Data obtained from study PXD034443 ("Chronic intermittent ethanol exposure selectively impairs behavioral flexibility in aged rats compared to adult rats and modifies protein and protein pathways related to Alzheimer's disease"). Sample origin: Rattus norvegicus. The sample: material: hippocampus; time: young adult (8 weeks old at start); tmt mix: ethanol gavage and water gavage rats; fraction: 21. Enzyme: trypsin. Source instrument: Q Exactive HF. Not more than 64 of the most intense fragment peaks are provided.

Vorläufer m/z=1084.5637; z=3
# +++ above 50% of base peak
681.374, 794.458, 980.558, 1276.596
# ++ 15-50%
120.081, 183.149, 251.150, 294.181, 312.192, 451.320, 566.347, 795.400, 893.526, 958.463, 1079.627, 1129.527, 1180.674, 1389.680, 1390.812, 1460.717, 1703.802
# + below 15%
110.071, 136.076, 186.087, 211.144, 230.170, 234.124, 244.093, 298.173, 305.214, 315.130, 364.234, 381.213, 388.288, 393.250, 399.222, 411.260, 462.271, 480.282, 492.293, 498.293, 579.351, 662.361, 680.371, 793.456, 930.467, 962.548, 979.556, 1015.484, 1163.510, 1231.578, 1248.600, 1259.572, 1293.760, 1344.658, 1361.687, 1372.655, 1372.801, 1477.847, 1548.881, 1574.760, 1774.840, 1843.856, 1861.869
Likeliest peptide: LHLQSTDYGNFLANEASPLTVSVIDDK(+304.21), 99%
Modified residues: a TMTpro tag on K27
Elemental formula: C138[13C]7H228N34[15N]2O48
Theoretical neutral mass: 3250.6682 Da
Mass error: +0.3 ppm
Explained intensity: 92%
Bond coverage: 24 of 26
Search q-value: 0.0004
From protein: ATPase H+ transporting V0 subunit D1 (Atp6v0d1, F7FFW7)
Protein positions: 109-135
Neutral mass: 3250.669 Da
Order taken from the database: L1-H2, S5-T6
Fragment matches:
H immonium: 110.071
F immonium: 120.081
Y immonium: 136.076
internal PL-CO: 183.149
internal AN: 186.087
internal PL: 211.144
internal NE: 244.093
b2: 251.150
internal PLT-H2O: 294.181
tag ion: 305.214
internal PLT: 312.192
internal ANE: 315.130
b3: 364.234
internal SPLT: 399.222
internal PLTV: 411.260
y1: 451.320
b4: 492.293
internal PLTVS: 498.293
y2: 566.347
b6-H2O: 662.361
b6: 680.371
y3: 681.374
y4: 794.458
b7: 795.400
y5: 893.526
a8: 930.467
b8: 958.463
y6-H2O: 962.548
y6: 980.558
b9: 1015.484
y7: 1079.627
b10: 1129.527
y8: 1180.674
a11: 1248.600
b11-NH3: 1259.572
b11: 1276.596
y9: 1293.760
a12: 1361.687
b12-NH3: 1372.655
y10-H2O: 1372.801
b12: 1389.680
y10: 1390.812
b13: 1460.717
y11: 1477.847
y12: 1548.881
b14: 1574.760
b15: 1703.802
b16: 1774.840
b17-H2O: 1843.856
b17: 1861.869